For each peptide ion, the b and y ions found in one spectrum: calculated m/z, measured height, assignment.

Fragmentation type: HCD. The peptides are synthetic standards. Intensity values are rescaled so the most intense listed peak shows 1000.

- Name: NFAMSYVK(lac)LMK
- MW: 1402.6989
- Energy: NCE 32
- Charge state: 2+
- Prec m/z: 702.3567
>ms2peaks
147.1128 (119) "y1"
262.1186 (1000) "b2"
278.1533 (121) "y2"
333.1557 (666) "b3"
391.2374 (148) "y3"
427.2462 (15) "y6++"
464.1962 (13) "b4"
470.7622 (28) "y7++"
551.2283 (3) "b5"
563.7837 (11) "b9++"
591.3535 (258) "y4"
690.4219 (113) "y5"
714.2916 (2) "b6"
813.3600 (16) "b7"
853.4852 (101) "y6"
940.5172 (386) "y7"
1013.4761 (61) "b8"
1071.5577 (246) "y8"
1142.5948 (381) "y9"
$$$$

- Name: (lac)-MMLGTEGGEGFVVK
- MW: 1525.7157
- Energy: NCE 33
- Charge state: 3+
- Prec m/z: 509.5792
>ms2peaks
147.1128 (909) "y1"
173.1284 (161) "y3++"
246.1812 (525) "y2"
345.2496 (265) "y3"
492.3181 (83) "y4"
549.3395 (133) "y5"
735.4036 (75) "y7"
792.4250 (1000) "y8"
921.4677 (787) "y9"
$$$$

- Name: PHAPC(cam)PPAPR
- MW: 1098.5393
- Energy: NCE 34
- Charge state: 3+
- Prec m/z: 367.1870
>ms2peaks
172.1080 (14) "y3++"
175.1190 (462) "y1"
220.6344 (48) "y4++"
235.1190 (1000) "b2"
269.1608 (65) "y5++"
272.1717 (169) "y2"
306.1561 (297) "b3"
343.2088 (76) "y3"
403.2088 (21) "b4"
440.2616 (731) "y4"
537.3143 (318) "y5"
563.2395 (77) "b5"
$$$$

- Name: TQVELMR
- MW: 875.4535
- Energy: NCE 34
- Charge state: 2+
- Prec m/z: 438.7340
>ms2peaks
175.1190 (560) "y1"
230.1135 (366) "b2"
306.1594 (97) "y2"
329.1819 (17) "b3"
419.2435 (289) "y3"
548.2861 (466) "y4"
647.3545 (1000) "y5"
775.4131 (73) "y6"
$$$$

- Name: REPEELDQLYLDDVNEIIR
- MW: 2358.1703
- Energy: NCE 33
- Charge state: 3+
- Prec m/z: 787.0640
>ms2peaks
175.1190 (232) "y1"
286.1510 (78) "b2"
288.2030 (115) "y2"
377.6901 (46) "b6++"
401.2871 (98) "y3"
435.2036 (74) "b7++"
499.2329 (124) "b8++"
512.2463 (92) "b4"
530.3297 (72) "y4"
555.7749 (122) "b9++"
641.2889 (432) "b5"
644.3726 (306) "y5"
743.4410 (323) "y6"
754.3730 (226) "b6"
858.4680 (391) "y7"
869.4000 (412) "b7"
973.4949 (1000) "y8"
997.4585 (858) "b8"
1086.5790 (682) "y9"
1110.5426 (596) "b9"
1249.6423 (535) "y10"
1273.6060 (239) "b10"
1362.7263 (72) "y11"
$$$$

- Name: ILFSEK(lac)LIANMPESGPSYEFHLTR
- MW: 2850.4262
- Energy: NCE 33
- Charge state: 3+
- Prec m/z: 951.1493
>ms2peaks
175.1190 (368) "y1"
227.1754 (547) "b2"
276.1666 (145) "y2"
389.2507 (176) "y3"
461.2758 (57) "b4"
526.3096 (135) "y4"
575.2880 (148) "y9++"
603.7988 (73) "y10++"
647.3148 (156) "y11++"
673.3780 (255) "y5"
760.3624 (449) "y13++"
790.4345 (243) "b6"
802.4206 (232) "y6"
825.8827 (104) "y14++"
903.5186 (163) "b7"
965.4839 (149) "y7"
1052.5160 (109) "y8"
1149.5687 (434) "y9"
1206.5902 (417) "y10"
1293.6222 (428) "y11"
1332.7231 (67) "b11"
1422.6648 (113) "y12"
1519.7175 (1000) "y13"
1650.7581 (70) "y14"
1764.8010 (80) "y15"
1835.8381 (84) "y16"
$$$$

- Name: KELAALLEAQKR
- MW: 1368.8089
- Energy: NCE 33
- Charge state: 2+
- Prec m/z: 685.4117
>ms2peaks
175.1190 (145) "y1"
258.1448 (131) "b2"
371.2289 (67) "b3"
513.3031 (1000) "b5"
626.3872 (657) "b6"
739.4713 (221) "b7"
868.5139 (43) "b8"
$$$$